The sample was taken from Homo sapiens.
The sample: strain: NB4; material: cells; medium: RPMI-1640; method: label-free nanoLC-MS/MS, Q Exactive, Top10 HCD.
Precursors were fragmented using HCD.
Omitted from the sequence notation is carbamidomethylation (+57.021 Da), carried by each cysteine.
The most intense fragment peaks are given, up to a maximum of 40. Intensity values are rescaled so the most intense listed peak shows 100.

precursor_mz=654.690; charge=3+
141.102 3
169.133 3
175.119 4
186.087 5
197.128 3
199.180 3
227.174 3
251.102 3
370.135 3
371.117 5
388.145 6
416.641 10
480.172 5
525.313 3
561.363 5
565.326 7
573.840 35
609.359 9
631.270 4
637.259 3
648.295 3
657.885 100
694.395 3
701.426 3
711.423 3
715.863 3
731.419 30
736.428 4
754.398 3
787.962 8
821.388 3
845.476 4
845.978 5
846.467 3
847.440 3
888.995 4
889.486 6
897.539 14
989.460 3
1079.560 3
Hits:
1. ANSDLFPAPPQIPSRPVR | 0.99
PTMs: none; Elemental formula: C88H140N26O25; Protein: Dynamin-2 (DNM2, P50570); Neutral mass: 1961.048 Da; Order not fixed by the main ion series: A1-N2, P10-I12, P13-V17
Identified fragments:
* 169.133 = PV-CO internal
* 175.119 = y_1
* 186.087 = b_2
* 197.128 = PV internal
* 370.135 = b_4-H2O
* 371.117 = b_4-NH3
* 388.145 = b_4
* 525.313 = y_9^2+
* 565.326 = y_10-NH3^2+
* 573.840 = y_10^2+
* 609.359 = y_11^2+
* 631.270 = b_6-NH3
* 648.295 = b_6
* 657.885 = y_12^2+
* 694.395 = y_6-NH3
* 711.423 = y_6
* 731.419 = y_13^2+
* 787.962 = y_14^2+
* 845.476 = y_15^2+
* 845.978 = y_15^2+ iso1
* 888.995 = y_16^2+